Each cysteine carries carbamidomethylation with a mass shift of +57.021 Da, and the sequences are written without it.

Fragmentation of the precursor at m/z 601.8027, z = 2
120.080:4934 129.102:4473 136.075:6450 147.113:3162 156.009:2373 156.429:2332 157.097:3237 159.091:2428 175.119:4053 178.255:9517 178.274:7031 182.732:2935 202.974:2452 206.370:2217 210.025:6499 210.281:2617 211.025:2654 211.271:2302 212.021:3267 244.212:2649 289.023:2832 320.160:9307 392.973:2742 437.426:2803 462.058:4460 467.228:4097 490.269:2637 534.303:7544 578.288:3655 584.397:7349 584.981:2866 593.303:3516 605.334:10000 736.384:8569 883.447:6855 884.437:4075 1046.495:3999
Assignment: [Carbamyl]-IYFMAGSSRK
Probability correct: 90%
PTMs: carbamylation on the N-terminus; Calculated mass: 1201.5914 Da; Cleavages seen: 6 of 9; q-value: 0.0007; Residues whose order the peaks leave open: G6-R9
What each peak is: 147.113 (y1), 534.303 (y5), 605.334 (y6), 736.384 (y7), 883.447 (y8), 1046.495 (y9), 157.097 (b1), 320.160 (b2), 467.228 (b3), 129.102 (a1), 120.080 (imm(F)), 136.075 (imm(Y))

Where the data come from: In terms of species, the sample is from Mus musculus. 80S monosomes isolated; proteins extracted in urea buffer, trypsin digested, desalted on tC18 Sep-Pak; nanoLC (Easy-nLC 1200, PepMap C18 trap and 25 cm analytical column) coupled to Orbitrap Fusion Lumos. Experimental condition: material: testis; time: adult; extract: 80S ribosome (monosome) proteins. Proteolysis was carried out with trypsin. Recorded with HCD fragmentation (instrument: Orbitrap Fusion Lumos).